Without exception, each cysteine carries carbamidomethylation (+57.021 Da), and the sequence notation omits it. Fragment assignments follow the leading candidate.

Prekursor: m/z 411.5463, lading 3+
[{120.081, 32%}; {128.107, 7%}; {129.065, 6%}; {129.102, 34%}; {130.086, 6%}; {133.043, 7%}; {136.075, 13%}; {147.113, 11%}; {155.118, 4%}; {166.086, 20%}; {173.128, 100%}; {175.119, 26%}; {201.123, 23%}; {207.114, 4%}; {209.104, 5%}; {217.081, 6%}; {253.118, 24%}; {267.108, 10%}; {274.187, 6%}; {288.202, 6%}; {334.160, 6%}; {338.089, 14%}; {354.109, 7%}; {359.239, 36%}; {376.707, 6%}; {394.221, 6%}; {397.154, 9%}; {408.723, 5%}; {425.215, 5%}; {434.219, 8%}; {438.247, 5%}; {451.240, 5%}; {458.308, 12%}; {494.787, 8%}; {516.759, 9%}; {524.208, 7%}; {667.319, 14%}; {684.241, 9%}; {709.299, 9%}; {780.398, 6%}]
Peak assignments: {"y1": 166.086, "y2": 253.118, "y7²⁺": 408.723, "y9²⁺": 516.759, "b2": 201.123, "b8²⁺": 434.219, "b8-H2O²⁺": 425.215, "a2": 173.128, "int(AH)": 209.104, "int(TD)": 217.081, "int(NKAH)": 451.240, "immonium F": 120.081}
Proposed peptide: TVTDNKAHISF
Confidence in the match: very strong
Could also be: none in contention
PTMs: none
Intensity explained: 45%
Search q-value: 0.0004
Precursor neutral mass: 1231.617 Da
Specificity: one end was not made by the enzyme

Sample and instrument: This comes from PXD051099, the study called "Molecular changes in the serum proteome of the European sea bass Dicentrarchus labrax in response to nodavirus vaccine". Sample from Dicentrarchus labrax. Experimental condition: material: blood serum. The protease used was trypsin. For these measurements the instrument was Orbitrap Exploris 480.